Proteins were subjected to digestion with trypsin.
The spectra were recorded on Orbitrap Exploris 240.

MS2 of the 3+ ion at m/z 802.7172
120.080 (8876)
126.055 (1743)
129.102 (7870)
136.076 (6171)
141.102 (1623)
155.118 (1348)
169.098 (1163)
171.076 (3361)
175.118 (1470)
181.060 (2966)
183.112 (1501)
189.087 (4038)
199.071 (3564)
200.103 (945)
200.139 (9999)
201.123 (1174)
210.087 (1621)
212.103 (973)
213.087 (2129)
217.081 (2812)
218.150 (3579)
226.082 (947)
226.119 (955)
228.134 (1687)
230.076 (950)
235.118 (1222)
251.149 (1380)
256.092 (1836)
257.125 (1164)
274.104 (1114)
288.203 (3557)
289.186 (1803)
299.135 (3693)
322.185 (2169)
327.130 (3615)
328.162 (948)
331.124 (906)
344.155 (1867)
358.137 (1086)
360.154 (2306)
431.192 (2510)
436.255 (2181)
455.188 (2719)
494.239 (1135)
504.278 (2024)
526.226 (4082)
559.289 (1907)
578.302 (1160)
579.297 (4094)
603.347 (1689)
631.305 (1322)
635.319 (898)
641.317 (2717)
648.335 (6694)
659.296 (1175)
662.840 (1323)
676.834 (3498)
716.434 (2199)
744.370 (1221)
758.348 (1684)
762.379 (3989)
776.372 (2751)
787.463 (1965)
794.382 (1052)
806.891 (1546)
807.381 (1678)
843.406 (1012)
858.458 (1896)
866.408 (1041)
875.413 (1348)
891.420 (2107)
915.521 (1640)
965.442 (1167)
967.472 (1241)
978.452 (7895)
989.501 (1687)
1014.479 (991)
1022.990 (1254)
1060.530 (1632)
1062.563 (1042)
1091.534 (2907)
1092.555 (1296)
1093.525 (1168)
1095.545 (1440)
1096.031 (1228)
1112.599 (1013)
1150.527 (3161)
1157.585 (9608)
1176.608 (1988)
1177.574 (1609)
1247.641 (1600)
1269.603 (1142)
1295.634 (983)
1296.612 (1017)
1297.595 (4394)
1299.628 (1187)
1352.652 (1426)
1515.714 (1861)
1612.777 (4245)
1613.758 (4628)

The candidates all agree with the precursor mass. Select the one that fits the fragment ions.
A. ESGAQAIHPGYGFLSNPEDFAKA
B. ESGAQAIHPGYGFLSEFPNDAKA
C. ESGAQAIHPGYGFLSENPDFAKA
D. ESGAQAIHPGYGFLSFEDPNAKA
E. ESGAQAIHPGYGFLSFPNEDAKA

ESGAQAIHPGYGFLSENPDFAKA, candidate C. Matches among the b and y ions: 17 for A, 17 for B, 19 for C, 16 for D and 16 for E.

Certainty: 99%
Marked peaks: 218.150 -> y2; 289.186 -> y3; 436.255 -> y4; 648.335 -> y6; 762.379 -> y7; 978.452 -> y9; 1091.534 -> y10; 1295.634 -> y12; 758.348 -> y14^2+; 1612.777 -> y15; 806.891 -> y15^2+; 875.413 -> y16^2+; 967.472 -> y18^2+; 1095.545 -> y21^2+; 217.081 -> b2; 274.104 -> b3; 794.382 -> b8; 891.420 -> b9; 1515.714 -> b15; 200.139 -> y2-H2O; 201.123 -> y2-NH3; 631.305 -> y6-NH3; 744.370 -> y7-H2O; 866.408 -> y16-H2O^2+; 1022.990 -> y19-NH3^2+; 199.071 -> b2-H2O; 256.092 -> b3-H2O; 327.130 -> b4-H2O; 455.188 -> b5-H2O; 526.226 -> b6-H2O; 776.372 -> b8-H2O; 1150.527 -> b12-H2O; 1297.595 -> b13-H2O; 189.087 -> a2; 200.103 -> int. AQ; 212.103 -> int. NP; 213.087 -> int. PD; 235.118 -> int. HP; 251.149 -> int. IH; 257.125 -> int. GAQ; 322.185 -> int. AIH; 328.162 -> int. GAQA; 331.124 -> int. SEN; 344.155 -> int. SGAQ; 360.154 -> int. PDF; 431.192 -> int. PDFA; 559.289 -> int. PDFAK; 635.319 -> int. PGYGFL; 120.080 -> imm. F; 136.076 -> imm. Y